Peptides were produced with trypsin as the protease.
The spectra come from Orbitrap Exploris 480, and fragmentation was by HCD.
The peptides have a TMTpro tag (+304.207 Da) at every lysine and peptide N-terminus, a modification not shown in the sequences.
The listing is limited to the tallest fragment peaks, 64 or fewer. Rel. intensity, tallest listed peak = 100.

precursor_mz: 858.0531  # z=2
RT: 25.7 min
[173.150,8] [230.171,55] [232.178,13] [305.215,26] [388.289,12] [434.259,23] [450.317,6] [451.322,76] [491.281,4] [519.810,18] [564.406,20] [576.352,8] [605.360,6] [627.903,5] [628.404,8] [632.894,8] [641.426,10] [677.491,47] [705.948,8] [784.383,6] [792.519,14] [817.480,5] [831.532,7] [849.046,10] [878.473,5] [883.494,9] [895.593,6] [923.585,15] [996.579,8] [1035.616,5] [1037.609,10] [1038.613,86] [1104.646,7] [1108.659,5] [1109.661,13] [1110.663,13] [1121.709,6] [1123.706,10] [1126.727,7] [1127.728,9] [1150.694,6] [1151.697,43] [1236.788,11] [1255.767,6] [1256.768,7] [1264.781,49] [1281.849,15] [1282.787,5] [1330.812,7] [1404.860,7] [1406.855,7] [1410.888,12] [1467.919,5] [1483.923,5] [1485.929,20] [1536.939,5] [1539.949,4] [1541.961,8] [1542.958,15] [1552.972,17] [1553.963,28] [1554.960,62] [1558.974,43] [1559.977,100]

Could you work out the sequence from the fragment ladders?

For precursor m/z 858.0531 and charge 2+: neutral mass 1714.092 Da.

The y-ion series, read from the C-terminus, with a start of 19.018 (water plus a proton):
y1 451.322: +432.304 = K(+304.21)
y2 564.406: +113.084 = L/I
y3 677.491: +113.085 = L/I
y4 792.519: +115.028 = D
y6 1281.849: +489.330 = possibly G + K(+304.21) (order not shown)
Step from the final y ion to the whole peptide (MH+): 433.25 = E with the terminal +304.21

b series read N-terminus first; origin at a proton (1.007):
b1 434.259: +433.252 = E with the terminal +304.21
b2 491.281: +57.022 = G
b3 923.585: +432.304 = K(+304.21)
b4 1038.613: +115.028 = D
b5 1151.697: +113.084 = L/I
b6 1264.781: +113.084 = L/I
From the last b ion to the whole peptide (MH+, less water): 432.31 = K(+304.21)

Assigned peptide EGKDLIK, theoretical mass 1714.081 Da. Note that the steps do not separate L from I.

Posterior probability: 99%
Ions assigned: 1038.613 = b4; 451.322 = y1; 1264.781 = b6; 677.491 = y3; 1151.697 = b5; 305.215 = whole tag; 434.259 = b1; 564.406 = y2; 519.810 = b4++; 923.585 = b3; 1281.849 = y6; 792.519 = y4; 1236.788 = a6; 641.426 = y6++; 849.046 = parent-H2O++; 1123.706 = a5; 632.894 = b6++; 576.352 = b5++; 605.360 = internal-GKD; 895.593 = a3; 491.281 = b2